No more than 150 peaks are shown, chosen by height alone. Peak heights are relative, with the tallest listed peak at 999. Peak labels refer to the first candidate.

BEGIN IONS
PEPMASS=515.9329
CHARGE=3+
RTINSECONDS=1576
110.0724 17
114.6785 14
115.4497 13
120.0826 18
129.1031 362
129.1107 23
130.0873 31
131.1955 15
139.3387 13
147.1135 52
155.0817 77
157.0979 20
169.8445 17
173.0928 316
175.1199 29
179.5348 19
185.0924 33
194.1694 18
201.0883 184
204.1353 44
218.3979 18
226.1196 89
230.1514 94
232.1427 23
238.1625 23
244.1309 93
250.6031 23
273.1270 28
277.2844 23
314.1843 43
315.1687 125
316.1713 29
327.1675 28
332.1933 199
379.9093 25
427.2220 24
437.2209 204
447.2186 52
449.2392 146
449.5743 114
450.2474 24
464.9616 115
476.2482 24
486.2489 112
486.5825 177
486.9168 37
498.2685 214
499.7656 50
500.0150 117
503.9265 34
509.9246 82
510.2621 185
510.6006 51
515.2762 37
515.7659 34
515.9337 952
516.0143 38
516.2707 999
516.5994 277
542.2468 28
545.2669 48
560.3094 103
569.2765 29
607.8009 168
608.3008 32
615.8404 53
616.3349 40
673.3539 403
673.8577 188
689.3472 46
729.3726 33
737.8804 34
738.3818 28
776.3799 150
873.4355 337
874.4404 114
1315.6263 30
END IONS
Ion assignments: 147.1135 (y1 +K), 204.1353 (y2 +G), 332.1933 (y3 +Q), 447.2186 (y4 +D), 560.3094 (y5 +L), 689.3472 (y6 +E), 776.3799 (y7 +S), 873.4355 (y8 +P), 437.2209 (y8++), 615.8404 (y11++ +KTK), 449.2392 (y12+++ +D), 737.8804 (y13++ +E), 201.0883 (b2 +AE), 545.2669 (b5 +DKT), 673.3539 (b6 +K), 607.8009 (b11++), 129.1031 (y1-H2O), 130.0873 (y1-NH3), 314.1843 (y3-H2O), 315.1687 (y3-NH3), 729.3726 (y13-NH3++), 173.0928 (a2), 509.9246 (p-H2O+++), 510.2621 (p-NH3+++), 515.9337 (p+++), 157.0979 (internal PS-CO), 185.0924 (internal PS), 230.1514 (internal KT), 244.1309 (internal DK), 427.2220 (internal PSEL), 542.2468 (internal PSELD), 316.1713 (y3-NH3 iso1), 449.5743 (y12+++ iso1), 510.6006 (p-NH3+++ iso1), 516.2707 (p+++ iso1), 608.3008 (b11++ iso1), 738.3818 (y13++ iso1), 874.4404 (y8 iso1)
Best match: AEDKTKPSELDQGK
Estimated confidence: firm
Could also be: none
Modified residues: none; Molecular formula: C64H108N18O26; Calculated mass: 1544.7682 Da; Error: +5.6 ppm; Backbone bonds with an ion: 12 of 13; Measured neutral mass: 1544.777 Da; Residues the ladder does not order: K4-T5

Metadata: The specimen is from Homo sapiens. Protein digestion was performed with trypsin. Note that fragmentation was by HCD.